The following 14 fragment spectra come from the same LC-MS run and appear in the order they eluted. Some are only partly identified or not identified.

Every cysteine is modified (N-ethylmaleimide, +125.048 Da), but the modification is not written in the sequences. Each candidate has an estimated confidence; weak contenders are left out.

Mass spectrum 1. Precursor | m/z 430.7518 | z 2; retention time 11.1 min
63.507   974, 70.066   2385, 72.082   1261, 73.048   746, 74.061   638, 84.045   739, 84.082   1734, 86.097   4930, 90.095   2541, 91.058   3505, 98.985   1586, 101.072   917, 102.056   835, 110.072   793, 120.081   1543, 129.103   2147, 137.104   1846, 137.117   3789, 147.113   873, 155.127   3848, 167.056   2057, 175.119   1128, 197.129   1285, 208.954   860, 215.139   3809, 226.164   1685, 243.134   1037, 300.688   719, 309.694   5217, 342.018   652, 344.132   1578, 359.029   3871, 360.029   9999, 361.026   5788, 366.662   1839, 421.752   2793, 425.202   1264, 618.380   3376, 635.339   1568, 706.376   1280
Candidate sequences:
1. R[Label:13C(6)15N(4)]EEPLAK[Label:13C(6)15N(2)] (speculative)
Peak annotations:
63.507   974 <unassigned>, 70.066   2385 <imm(P)>, 72.082   1261 <unassigned>, 73.048   746 <unassigned>, 74.061   638 <unassigned>, 84.045   739 <imm(E-H2O)>, 84.082   1734 <unassigned>, 86.097   4930 <imm(L/I)>, 90.095   2541 <unassigned>, 91.058   3505 <unassigned>, 98.985   1586 <unassigned>, 101.072   917 <unassigned>, 102.056   835 <imm(E)>, 110.072   793 <unassigned>, 120.081   1543 <unassigned>, 129.103   2147 <unassigned>, 137.104   1846 <unassigned>, 137.117   3789 <y1-H2O>, 147.113   873 <unassigned>, 155.127   3848 <y1>, 167.056   2057 <unassigned>, 175.119   1128 <unassigned>, 197.129   1285 <unassigned>, 208.954   860 <unassigned>, 215.139   3809 <unassigned>, 226.164   1685 <y2>, 243.134   1037 <unassigned>, 300.688   719 <unassigned>, 309.694   5217 <unassigned>, 342.018   652 <unassigned>, 344.132   1578 <unassigned>, 359.029   3871 <unassigned>, 360.029   9999 <unassigned>, 361.026   5788 <unassigned>, 366.662   1839 <unassigned>, 421.752   2793 <unassigned>, 425.202   1264 <b3>, 618.380   3376 <unassigned>, 635.339   1568 <b5>, 706.376   1280 <b6>

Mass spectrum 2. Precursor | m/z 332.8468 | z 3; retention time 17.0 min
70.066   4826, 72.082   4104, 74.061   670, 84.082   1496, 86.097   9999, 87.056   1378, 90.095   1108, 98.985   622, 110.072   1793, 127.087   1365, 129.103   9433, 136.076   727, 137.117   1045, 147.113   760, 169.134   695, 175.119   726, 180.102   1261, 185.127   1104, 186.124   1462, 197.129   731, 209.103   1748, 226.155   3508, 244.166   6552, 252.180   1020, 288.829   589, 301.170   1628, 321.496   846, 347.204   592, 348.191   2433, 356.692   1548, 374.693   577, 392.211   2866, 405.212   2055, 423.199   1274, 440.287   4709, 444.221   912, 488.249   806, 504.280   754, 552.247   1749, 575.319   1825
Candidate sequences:
1. NVAHAGVYR[Label:13C(6)15N(4)] (firm)
Intensity explained: 24%
Peak annotations:
70.066   4826 <unassigned>, 72.082   4104 <imm(V)>, 74.061   670 <unassigned>, 84.082   1496 <unassigned>, 86.097   9999 <unassigned>, 87.056   1378 <a1>, 90.095   1108 <unassigned>, 98.985   622 <unassigned>, 110.072   1793 <imm(H)>, 127.087   1365 <unassigned>, 129.103   9433 <unassigned>, 136.076   727 <imm(Y)>, 137.117   1045 <unassigned>, 147.113   760 <unassigned>, 169.134   695 <unassigned>, 175.119   726 <unassigned>, 180.102   1261 <unassigned>, 185.127   1104 <y1>, 186.124   1462 <a2>, 197.129   731 <unassigned>, 209.103   1748 <unassigned>, 226.155   3508 <unassigned>, 244.166   6552 <unassigned>, 252.180   1020 <unassigned>, 288.829   589 <unassigned>, 301.170   1628 <unassigned>, 321.496   846 <unassigned>, 347.204   592 <unassigned>, 348.191   2433 <y2>, 356.692   1548 <y6++>, 374.693   577 <unassigned>, 392.211   2866 <y7++>, 405.212   2055 <unassigned>, 423.199   1274 <unassigned>, 440.287   4709 <unassigned>, 444.221   912 <unassigned>, 488.249   806 <unassigned>, 504.280   754 <y4>, 552.247   1749 <unassigned>, 575.319   1825 <y5>

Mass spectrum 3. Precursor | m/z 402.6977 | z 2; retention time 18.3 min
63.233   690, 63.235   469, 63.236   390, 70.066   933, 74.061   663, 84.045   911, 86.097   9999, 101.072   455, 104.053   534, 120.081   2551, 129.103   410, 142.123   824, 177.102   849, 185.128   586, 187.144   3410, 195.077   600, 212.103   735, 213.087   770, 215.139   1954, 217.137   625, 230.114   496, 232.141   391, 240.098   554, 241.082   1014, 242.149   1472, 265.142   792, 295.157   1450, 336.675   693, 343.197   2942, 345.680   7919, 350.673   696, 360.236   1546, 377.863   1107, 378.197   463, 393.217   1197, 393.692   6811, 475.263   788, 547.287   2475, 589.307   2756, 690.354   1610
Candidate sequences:
1. QEGFTGR[Label:13C(6)15N(4)] (firm)
Intensity explained: 33%
Peak annotations:
63.233   690 <unassigned>, 63.235   469 <unassigned>, 63.236   390 <unassigned>, 70.066   933 <unassigned>, 74.061   663 <imm(T)>, 84.045   911 <imm(E-H2O)>, 86.097   9999 <unassigned>, 101.072   455 <a1>, 104.053   534 <unassigned>, 120.081   2551 <imm(F)>, 129.103   410 <unassigned>, 142.123   824 <unassigned>, 177.102   849 <unassigned>, 185.128   586 <y1>, 187.144   3410 <unassigned>, 195.077   600 <unassigned>, 212.103   735 <unassigned>, 213.087   770 <unassigned>, 215.139   1954 <unassigned>, 217.137   625 <unassigned>, 230.114   496 <a2>, 232.141   391 <unassigned>, 240.098   554 <b2-H2O>, 241.082   1014 <b2-NH3>, 242.149   1472 <y2>, 265.142   792 <y5-H2O++>, 295.157   1450 <unassigned>, 336.675   693 <unassigned>, 343.197   2942 <y3>, 345.680   7919 <unassigned>, 350.673   696 <unassigned>, 360.236   1546 <unassigned>, 377.863   1107 <unassigned>, 378.197   463 <unassigned>, 393.217   1197 <unassigned>, 393.692   6811 <parent-H2O++>, 475.263   788 <unassigned>, 547.287   2475 <y5>, 589.307   2756 <unassigned>, 690.354   1610 <unassigned>

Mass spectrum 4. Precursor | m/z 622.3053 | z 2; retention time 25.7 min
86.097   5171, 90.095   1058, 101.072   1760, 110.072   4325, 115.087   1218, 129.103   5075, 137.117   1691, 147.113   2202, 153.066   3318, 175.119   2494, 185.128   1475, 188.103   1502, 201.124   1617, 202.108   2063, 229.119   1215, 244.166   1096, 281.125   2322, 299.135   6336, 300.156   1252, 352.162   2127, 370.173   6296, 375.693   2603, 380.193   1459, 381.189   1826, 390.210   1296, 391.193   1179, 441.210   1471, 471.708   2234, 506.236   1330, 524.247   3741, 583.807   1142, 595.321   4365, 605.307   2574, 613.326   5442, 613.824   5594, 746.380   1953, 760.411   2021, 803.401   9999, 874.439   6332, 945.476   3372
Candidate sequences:
1. [Acetyl]-AGQAAGGGELSQR (fair)
Peak annotations:
86.097   5171 <imm(L/I)>, 90.095   1058 <unassigned>, 101.072   1760 <imm(Q)>, 110.072   4325 <unassigned>, 115.087   1218 <unassigned>, 129.103   5075 <unassigned>, 137.117   1691 <unassigned>, 147.113   2202 <unassigned>, 153.066   3318 <b2-H2O>, 175.119   2494 <y1>, 185.128   1475 <unassigned>, 188.103   1502 <unassigned>, 201.124   1617 <int. LS>, 202.108   2063 <unassigned>, 229.119   1215 <unassigned>, 244.166   1096 <unassigned>, 281.125   2322 <b3-H2O>, 299.135   6336 <b3>, 300.156   1252 <int. GEL>, 352.162   2127 <b4-H2O>, 370.173   6296 <b4>, 375.693   2603 <unassigned>, 380.193   1459 <unassigned>, 381.189   1826 <unassigned>, 390.210   1296 <y3>, 391.193   1179 <unassigned>, 441.210   1471 <b5>, 471.708   2234 <unassigned>, 506.236   1330 <unassigned>, 524.247   3741 <unassigned>, 583.807   1142 <unassigned>, 595.321   4365 <unassigned>, 605.307   2574 <unassigned>, 613.326   5442 <unassigned>, 613.824   5594 <unassigned>, 746.380   1953 <y7>, 760.411   2021 <unassigned>, 803.401   9999 <y8>, 874.439   6332 <y9>, 945.476   3372 <y10>

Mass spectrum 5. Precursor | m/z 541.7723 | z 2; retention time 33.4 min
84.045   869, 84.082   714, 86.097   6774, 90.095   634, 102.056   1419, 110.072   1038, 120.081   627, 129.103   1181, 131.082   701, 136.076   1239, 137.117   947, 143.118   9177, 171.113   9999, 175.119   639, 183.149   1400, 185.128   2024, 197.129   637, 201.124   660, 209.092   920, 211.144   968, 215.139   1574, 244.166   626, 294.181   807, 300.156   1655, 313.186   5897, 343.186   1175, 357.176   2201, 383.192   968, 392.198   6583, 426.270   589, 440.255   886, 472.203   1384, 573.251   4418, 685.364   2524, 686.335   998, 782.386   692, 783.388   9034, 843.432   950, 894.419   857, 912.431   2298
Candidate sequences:
1. AVEPITDGDR[Label:13C(6)15N(4)] (firm)
Intensity explained: 74%
Protein's organism: Drosophila melanogaster
Peak annotations:
84.045   869 <imm(E-H2O)>, 84.082   714 <unassigned>, 86.097   6774 <imm(L/I)>, 90.095   634 <unassigned>, 102.056   1419 <imm(E)>, 110.072   1038 <unassigned>, 120.081   627 <unassigned>, 129.103   1181 <unassigned>, 131.082   701 <unassigned>, 136.076   1239 <unassigned>, 137.117   947 <unassigned>, 143.118   9177 <a2>, 171.113   9999 <b2>, 175.119   639 <unassigned>, 183.149   1400 <int. PI-CO>, 185.128   2024 <y1>, 197.129   637 <int. IT-H2O>, 201.124   660 <unassigned>, 209.092   920 <unassigned>, 211.144   968 <int. PI>, 215.139   1574 <int. IT>, 244.166   626 <unassigned>, 294.181   807 <unassigned>, 300.156   1655 <b3>, 313.186   5897 <unassigned>, 343.186   1175 <unassigned>, 357.176   2201 <y3>, 383.192   968 <y7-H2O++>, 392.198   6583 <y7++>, 426.270   589 <unassigned>, 440.255   886 <unassigned>, 472.203   1384 <y4>, 573.251   4418 <y5>, 685.364   2524 <unassigned>, 686.335   998 <y6>, 782.386   692 <unassigned>, 783.388   9034 <b8>, 843.432   950 <unassigned>, 894.419   857 <y8-H2O>, 912.431   2298 <y8>

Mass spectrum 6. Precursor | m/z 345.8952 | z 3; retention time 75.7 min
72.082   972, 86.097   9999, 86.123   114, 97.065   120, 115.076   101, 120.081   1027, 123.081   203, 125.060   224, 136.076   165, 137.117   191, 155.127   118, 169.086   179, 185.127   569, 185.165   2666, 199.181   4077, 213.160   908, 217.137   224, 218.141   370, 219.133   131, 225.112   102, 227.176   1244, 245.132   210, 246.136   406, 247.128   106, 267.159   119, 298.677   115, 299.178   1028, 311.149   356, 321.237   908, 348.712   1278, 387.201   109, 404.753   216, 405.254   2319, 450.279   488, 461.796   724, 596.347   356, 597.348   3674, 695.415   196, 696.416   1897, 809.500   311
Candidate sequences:
1. LILVFEK[Label:13C(6)15N(2)]R[Label:13C(6)15N(4)] (firm)
Intensity explained: 88%
Protein's organism: Drosophila melanogaster
Peak annotations:
72.082   972 <imm(V)>, 86.097   9999 <imm(L/I)>, 86.123   114 <unassigned>, 97.065   120 <unassigned>, 115.076   101 <unassigned>, 120.081   1027 <imm(F)>, 123.081   203 <unassigned>, 125.060   224 <unassigned>, 136.076   165 <unassigned>, 137.117   191 <unassigned>, 155.127   118 <unassigned>, 169.086   179 <unassigned>, 185.127   569 <y1>, 185.165   2666 <int. LV-CO>, 199.181   4077 <a2>, 213.160   908 <int. LV>, 217.137   224 <unassigned>, 218.141   370 <unassigned>, 219.133   131 <unassigned>, 225.112   102 <unassigned>, 227.176   1244 <b2>, 245.132   210 <unassigned>, 246.136   406 <unassigned>, 247.128   106 <unassigned>, 267.159   119 <unassigned>, 298.677   115 <unassigned>, 299.178   1028 <y4++>, 311.149   356 <unassigned>, 321.237   908 <y2>, 348.712   1278 <y5++>, 387.201   109 <unassigned>, 404.753   216 <unassigned>, 405.254   2319 <y6++>, 450.279   488 <y3>, 461.796   724 <y7++>, 596.347   356 <unassigned>, 597.348   3674 <y4>, 695.415   196 <unassigned>, 696.416   1897 <y5>, 809.500   311 <y6>

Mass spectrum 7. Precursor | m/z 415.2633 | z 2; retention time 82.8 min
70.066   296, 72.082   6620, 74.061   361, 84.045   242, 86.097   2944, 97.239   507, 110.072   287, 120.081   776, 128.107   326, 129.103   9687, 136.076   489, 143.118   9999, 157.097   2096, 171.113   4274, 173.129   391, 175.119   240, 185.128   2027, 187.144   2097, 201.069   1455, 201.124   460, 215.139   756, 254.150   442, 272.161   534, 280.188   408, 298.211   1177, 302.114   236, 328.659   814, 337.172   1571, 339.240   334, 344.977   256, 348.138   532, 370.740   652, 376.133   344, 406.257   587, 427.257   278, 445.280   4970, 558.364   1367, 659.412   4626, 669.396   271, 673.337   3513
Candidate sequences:
1. AVTIFLR[Label:13C(6)15N(4)] (firm)
Intensity explained: 65%
Peak annotations:
70.066   296 <unassigned>, 72.082   6620 <imm(V)>, 74.061   361 <imm(T)>, 84.045   242 <unassigned>, 86.097   2944 <imm(L/I)>, 97.239   507 <unassigned>, 110.072   287 <unassigned>, 120.081   776 <imm(F)>, 128.107   326 <unassigned>, 129.103   9687 <unassigned>, 136.076   489 <unassigned>, 143.118   9999 <a2>, 157.097   2096 <unassigned>, 171.113   4274 <b2>, 173.129   391 <int. VT-CO>, 175.119   240 <unassigned>, 185.128   2027 <y1>, 187.144   2097 <int. TI-CO>, 201.069   1455 <unassigned>, 201.124   460 <int. VT>, 215.139   756 <int. TI>, 254.150   442 <b3-H2O>, 272.161   534 <b3>, 280.188   408 <unassigned>, 298.211   1177 <y2>, 302.114   236 <unassigned>, 328.659   814 <unassigned>, 337.172   1571 <unassigned>, 339.240   334 <unassigned>, 344.977   256 <unassigned>, 348.138   532 <unassigned>, 370.740   652 <y6-H2O++>, 376.133   344 <unassigned>, 406.257   587 <parent-H2O++>, 427.257   278 <unassigned>, 445.280   4970 <y3>, 558.364   1367 <y4>, 659.412   4626 <y5>, 669.396   271 <unassigned>, 673.337   3513 <unassigned>

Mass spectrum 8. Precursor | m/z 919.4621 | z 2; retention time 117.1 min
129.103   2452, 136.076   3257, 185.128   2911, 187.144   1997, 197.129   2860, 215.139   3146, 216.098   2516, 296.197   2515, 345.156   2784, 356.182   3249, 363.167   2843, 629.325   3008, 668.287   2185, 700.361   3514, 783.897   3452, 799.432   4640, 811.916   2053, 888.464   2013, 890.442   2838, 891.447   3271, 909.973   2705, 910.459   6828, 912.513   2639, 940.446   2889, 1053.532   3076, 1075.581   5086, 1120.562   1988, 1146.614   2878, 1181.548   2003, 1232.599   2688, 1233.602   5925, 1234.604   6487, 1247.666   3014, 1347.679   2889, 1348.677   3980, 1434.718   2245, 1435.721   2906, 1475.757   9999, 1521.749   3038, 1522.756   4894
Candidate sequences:
1. QSFPMTAYIVAGTQASR[Label:13C(6)15N(4)] (firm)
Intensity explained: 44%
Protein's organism: Drosophila melanogaster
Peak annotations:
129.103   2452 <unassigned>, 136.076   3257 <imm(Y)>, 185.128   2911 <y1>, 187.144   1997 <unassigned>, 197.129   2860 <unassigned>, 215.139   3146 <unassigned>, 216.098   2516 <b2>, 296.197   2515 <unassigned>, 345.156   2784 <b3-H2O>, 356.182   3249 <unassigned>, 363.167   2843 <b3>, 629.325   3008 <y6>, 668.287   2185 <unassigned>, 700.361   3514 <y7>, 783.897   3452 <unassigned>, 799.432   4640 <y8>, 811.916   2053 <y15++>, 888.464   2013 <unassigned>, 890.442   2838 <unassigned>, 891.447   3271 <unassigned>, 909.973   2705 <unassigned>, 910.459   6828 <parent-H2O++>, 912.513   2639 <y9>, 940.446   2889 <unassigned>, 1053.532   3076 <unassigned>, 1075.581   5086 <y10>, 1120.562   1988 <b10-H2O>, 1146.614   2878 <y11>, 1181.548   2003 <unassigned>, 1232.599   2688 <unassigned>, 1233.602   5925 <unassigned>, 1234.604   6487 <unassigned>, 1247.666   3014 <y12>, 1347.679   2889 <unassigned>, 1348.677   3980 <unassigned>, 1434.718   2245 <unassigned>, 1435.721   2906 <unassigned>, 1475.757   9999 <y14>, 1521.749   3038 <unassigned>, 1522.756   4894 <unassigned>

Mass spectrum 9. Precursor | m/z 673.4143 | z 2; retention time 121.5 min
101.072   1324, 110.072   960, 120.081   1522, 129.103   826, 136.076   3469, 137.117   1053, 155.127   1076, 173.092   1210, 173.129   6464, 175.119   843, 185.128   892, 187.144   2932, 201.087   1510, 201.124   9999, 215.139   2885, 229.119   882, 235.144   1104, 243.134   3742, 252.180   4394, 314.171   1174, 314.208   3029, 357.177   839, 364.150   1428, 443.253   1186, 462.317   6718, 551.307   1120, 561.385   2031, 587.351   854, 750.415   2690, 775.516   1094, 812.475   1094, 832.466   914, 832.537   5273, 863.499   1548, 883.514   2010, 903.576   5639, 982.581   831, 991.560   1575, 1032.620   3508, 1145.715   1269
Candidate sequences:
1. SLLEAGTIVPLPK[Label:13C(6)15N(2)] (firm)
Intensity explained: 70%
Protein's organism: Drosophila melanogaster
Peak annotations:
101.072   1324 <unassigned>, 110.072   960 <unassigned>, 120.081   1522 <unassigned>, 129.103   826 <unassigned>, 136.076   3469 <unassigned>, 137.117   1053 <y1-H2O>, 155.127   1076 <y1>, 173.092   1210 <int. EA-CO>, 173.129   6464 <a2>, 175.119   843 <unassigned>, 185.128   892 <unassigned>, 187.144   2932 <int. TI-CO>, 201.087   1510 <int. EA>, 201.124   9999 <b2>, 215.139   2885 <int. TI>, 229.119   882 <unassigned>, 235.144   1104 <unassigned>, 243.134   3742 <int. LE>, 252.180   4394 <y2>, 314.171   1174 <int. LEA>, 314.208   3029 <b3>, 357.177   839 <unassigned>, 364.150   1428 <unassigned>, 443.253   1186 <b4>, 462.317   6718 <y4>, 551.307   1120 <unassigned>, 561.385   2031 <y5>, 587.351   854 <unassigned>, 750.415   2690 <unassigned>, 775.516   1094 <y7>, 812.475   1094 <unassigned>, 832.466   914 <unassigned>, 832.537   5273 <y8>, 863.499   1548 <unassigned>, 883.514   2010 <unassigned>, 903.576   5639 <y9>, 982.581   831 <unassigned>, 991.560   1575 <unassigned>, 1032.620   3508 <y10>, 1145.715   1269 <unassigned>

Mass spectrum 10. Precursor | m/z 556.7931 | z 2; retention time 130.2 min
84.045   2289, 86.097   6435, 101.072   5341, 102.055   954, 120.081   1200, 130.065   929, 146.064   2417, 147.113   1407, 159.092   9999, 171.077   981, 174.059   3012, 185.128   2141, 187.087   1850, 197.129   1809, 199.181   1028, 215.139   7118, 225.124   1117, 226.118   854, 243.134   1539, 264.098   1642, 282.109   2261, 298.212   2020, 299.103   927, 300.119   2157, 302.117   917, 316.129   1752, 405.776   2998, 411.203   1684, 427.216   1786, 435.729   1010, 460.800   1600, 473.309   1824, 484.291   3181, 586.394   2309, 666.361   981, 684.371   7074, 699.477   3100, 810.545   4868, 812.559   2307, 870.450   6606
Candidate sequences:
1. ELWEAWLR[Label:13C(6)15N(4)] (firm)
Intensity explained: 55%
Peak annotations:
84.045   2289 <imm(E-H2O)>, 86.097   6435 <imm(L/I)>, 101.072   5341 <unassigned>, 102.055   954 <a1>, 120.081   1200 <unassigned>, 130.065   929 <unassigned>, 146.064   2417 <unassigned>, 147.113   1407 <unassigned>, 159.092   9999 <imm(W)>, 171.077   981 <unassigned>, 174.059   3012 <unassigned>, 185.128   2141 <y1>, 187.087   1850 <unassigned>, 197.129   1809 <unassigned>, 199.181   1028 <unassigned>, 215.139   7118 <a2>, 225.124   1117 <b2-H2O>, 226.118   854 <unassigned>, 243.134   1539 <b2>, 264.098   1642 <unassigned>, 282.109   2261 <unassigned>, 298.212   2020 <y2>, 299.103   927 <unassigned>, 300.119   2157 <unassigned>, 302.117   917 <unassigned>, 316.129   1752 <int. WE>, 405.776   2998 <unassigned>, 411.203   1684 <b3-H2O>, 427.216   1786 <y6-NH3++>, 435.729   1010 <y6++>, 460.800   1600 <unassigned>, 473.309   1824 <unassigned>, 484.291   3181 <y3>, 586.394   2309 <unassigned>, 666.361   981 <y5-H2O>, 684.371   7074 <y5>, 699.477   3100 <unassigned>, 810.545   4868 <unassigned>, 812.559   2307 <unassigned>, 870.450   6606 <y6>

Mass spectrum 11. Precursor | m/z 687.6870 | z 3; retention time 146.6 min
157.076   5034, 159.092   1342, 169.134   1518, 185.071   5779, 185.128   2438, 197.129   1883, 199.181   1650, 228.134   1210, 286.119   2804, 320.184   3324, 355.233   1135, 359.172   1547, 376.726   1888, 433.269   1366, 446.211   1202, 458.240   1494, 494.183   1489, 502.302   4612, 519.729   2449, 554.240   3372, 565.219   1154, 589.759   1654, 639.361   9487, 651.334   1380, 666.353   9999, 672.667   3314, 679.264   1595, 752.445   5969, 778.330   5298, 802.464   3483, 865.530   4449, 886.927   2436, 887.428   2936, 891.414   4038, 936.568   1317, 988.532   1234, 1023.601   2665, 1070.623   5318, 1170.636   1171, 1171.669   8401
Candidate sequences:
1. CQHANVLM[Oxidation]SALLHFVAR[Label:13C(6)15N(4)] (firm)
Intensity explained: 58%
Protein's organism: Drosophila melanogaster
Peak annotations:
157.076   5034 <unassigned>, 159.092   1342 <unassigned>, 169.134   1518 <unassigned>, 185.071   5779 <unassigned>, 185.128   2438 <y1>, 197.129   1883 <unassigned>, 199.181   1650 <unassigned>, 228.134   1210 <unassigned>, 286.119   2804 <unassigned>, 320.184   3324 <y5++>, 355.233   1135 <y3>, 359.172   1547 <unassigned>, 376.726   1888 <y6++>, 433.269   1366 <y7++>, 446.211   1202 <b7++>, 458.240   1494 <unassigned>, 494.183   1489 <b3>, 502.302   4612 <y4>, 519.729   2449 <b8++>, 554.240   3372 <b9-H2O++>, 565.219   1154 <b4>, 589.759   1654 <b10-H2O++>, 639.361   9487 <y5>, 651.334   1380 <unassigned>, 666.353   9999 <parent-CH4SO+++>, 672.667   3314 <unassigned>, 679.264   1595 <b5>, 752.445   5969 <y6>, 778.330   5298 <b6>, 802.464   3483 <unassigned>, 865.530   4449 <y7>, 886.927   2436 <unassigned>, 887.428   2936 <unassigned>, 891.414   4038 <b7>, 936.568   1317 <y8>, 988.532   1234 <unassigned>, 1023.601   2665 <y9>, 1070.623   5318 <unassigned>, 1170.636   1171 <y10>, 1171.669   8401 <unassigned>

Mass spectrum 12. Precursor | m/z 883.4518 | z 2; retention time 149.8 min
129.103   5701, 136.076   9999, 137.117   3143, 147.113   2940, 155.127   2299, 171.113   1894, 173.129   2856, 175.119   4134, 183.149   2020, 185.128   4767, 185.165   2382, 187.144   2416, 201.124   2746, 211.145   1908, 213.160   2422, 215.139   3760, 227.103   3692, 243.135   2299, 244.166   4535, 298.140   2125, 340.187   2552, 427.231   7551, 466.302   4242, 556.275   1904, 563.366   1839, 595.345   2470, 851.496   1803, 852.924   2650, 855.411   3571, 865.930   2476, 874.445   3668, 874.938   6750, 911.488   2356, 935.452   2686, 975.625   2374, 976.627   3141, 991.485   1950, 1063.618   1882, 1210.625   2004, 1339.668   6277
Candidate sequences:
1. [Acetyl]-RLDEILEFANSNFR (speculative)
Peak annotations:
129.103   5701 <unassigned>, 136.076   9999 <unassigned>, 137.117   3143 <unassigned>, 147.113   2940 <unassigned>, 155.127   2299 <unassigned>, 171.113   1894 <unassigned>, 173.129   2856 <unassigned>, 175.119   4134 <y1>, 183.149   2020 <unassigned>, 185.128   4767 <unassigned>, 185.165   2382 <unassigned>, 187.144   2416 <unassigned>, 201.124   2746 <unassigned>, 211.145   1908 <unassigned>, 213.160   2422 <unassigned>, 215.139   3760 <unassigned>, 227.103   3692 <unassigned>, 243.135   2299 <unassigned>, 244.166   4535 <unassigned>, 298.140   2125 <unassigned>, 340.187   2552 <unassigned>, 427.231   7551 <b3>, 466.302   4242 <unassigned>, 556.275   1904 <b4>, 563.366   1839 <unassigned>, 595.345   2470 <unassigned>, 851.496   1803 <unassigned>, 852.924   2650 <unassigned>, 855.411   3571 <y7>, 865.930   2476 <unassigned>, 874.445   3668 <parent-H2O++>, 874.938   6750 <parent-NH3++>, 911.488   2356 <b7>, 935.452   2686 <unassigned>, 975.625   2374 <unassigned>, 976.627   3141 <unassigned>, 991.485   1950 <unassigned>, 1063.618   1882 <unassigned>, 1210.625   2004 <y10>, 1339.668   6277 <y11>

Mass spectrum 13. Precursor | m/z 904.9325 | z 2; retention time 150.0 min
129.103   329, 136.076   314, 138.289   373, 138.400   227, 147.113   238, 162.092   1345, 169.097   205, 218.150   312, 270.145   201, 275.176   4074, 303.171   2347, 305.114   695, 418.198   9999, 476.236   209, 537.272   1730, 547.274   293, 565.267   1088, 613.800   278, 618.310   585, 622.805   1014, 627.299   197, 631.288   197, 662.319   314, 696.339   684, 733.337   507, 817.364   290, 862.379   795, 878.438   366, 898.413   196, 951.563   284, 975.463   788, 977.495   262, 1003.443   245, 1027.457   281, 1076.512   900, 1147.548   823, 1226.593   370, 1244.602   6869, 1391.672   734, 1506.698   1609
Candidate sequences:
1. [Delta:H(2)C(2)]-IYDFPATLEDAAEEAK (fair)
Peak annotations:
129.103   329 <y1-H2O>, 136.076   314 <imm(Y)>, 138.289   373 <unassigned>, 138.400   227 <unassigned>, 147.113   238 <y1>, 162.092   1345 <unassigned>, 169.097   205 <int. PA>, 218.150   312 <y2>, 270.145   201 <int. PAT>, 275.176   4074 <a2>, 303.171   2347 <b2>, 305.114   695 <unassigned>, 418.198   9999 <b3>, 476.236   209 <y4>, 537.272   1730 <a4>, 547.274   293 <y5>, 565.267   1088 <b4>, 613.800   278 <y12-H2O++>, 618.310   585 <y6>, 622.805   1014 <y12++>, 627.299   197 <int. PATLED>, 631.288   197 <unassigned>, 662.319   314 <b5>, 696.339   684 <y13++>, 733.337   507 <y7>, 817.364   290 <unassigned>, 862.379   795 <y8>, 878.438   366 <unassigned>, 898.413   196 <unassigned>, 951.563   284 <unassigned>, 975.463   788 <y9>, 977.495   262 <unassigned>, 1003.443   245 <unassigned>, 1027.457   281 <unassigned>, 1076.512   900 <unassigned>, 1147.548   823 <y11>, 1226.593   370 <y12-H2O>, 1244.602   6869 <y12>, 1391.672   734 <y13>, 1506.698   1609 <y14>

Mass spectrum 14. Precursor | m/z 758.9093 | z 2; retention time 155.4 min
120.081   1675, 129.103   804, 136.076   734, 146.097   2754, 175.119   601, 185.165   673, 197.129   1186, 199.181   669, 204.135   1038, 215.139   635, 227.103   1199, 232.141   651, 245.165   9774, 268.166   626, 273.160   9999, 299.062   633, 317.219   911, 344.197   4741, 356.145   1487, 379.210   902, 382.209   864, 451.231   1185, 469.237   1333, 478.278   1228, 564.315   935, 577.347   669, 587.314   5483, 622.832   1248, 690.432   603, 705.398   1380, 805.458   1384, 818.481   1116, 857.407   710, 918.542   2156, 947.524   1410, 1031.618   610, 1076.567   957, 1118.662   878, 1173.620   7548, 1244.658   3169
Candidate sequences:
1. [Delta:H(2)C(2)]-VFAPEEISAMVLGK (fair)
Peak annotations:
120.081   1675 <imm(F)>, 129.103   804 <y1-H2O>, 136.076   734 <unassigned>, 146.097   2754 <unassigned>, 175.119   601 <unassigned>, 185.165   673 <unassigned>, 197.129   1186 <unassigned>, 199.181   669 <unassigned>, 204.135   1038 <y2>, 215.139   635 <unassigned>, 227.103   1199 <int. PE>, 232.141   651 <unassigned>, 245.165   9774 <a2>, 268.166   626 <unassigned>, 273.160   9999 <b2>, 299.062   633 <unassigned>, 317.219   911 <y3>, 344.197   4741 <b3>, 356.145   1487 <int. PEE>, 379.210   902 <unassigned>, 382.209   864 <unassigned>, 451.231   1185 <unassigned>, 469.237   1333 <unassigned>, 478.278   1228 <unassigned>, 564.315   935 <unassigned>, 577.347   669 <unassigned>, 587.314   5483 <y11++>, 622.832   1248 <y12++>, 690.432   603 <unassigned>, 705.398   1380 <y7>, 805.458   1384 <unassigned>, 818.481   1116 <y8>, 857.407   710 <unassigned>, 918.542   2156 <unassigned>, 947.524   1410 <y9>, 1031.618   610 <unassigned>, 1076.567   957 <y10>, 1118.662   878 <unassigned>, 1173.620   7548 <y11>, 1244.658   3169 <y12>

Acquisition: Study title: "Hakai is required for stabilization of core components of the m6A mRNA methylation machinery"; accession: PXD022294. This one is from Drosophila melanogaster. Experimental condition: strain: S2R+; material: cells; silac mix: Hakai knockdown (heavy) vs lacZ control knockdown (light), forward. Enzyme: trypsin. Fragmentation by HCD; spectra measured on Q Exactive Plus.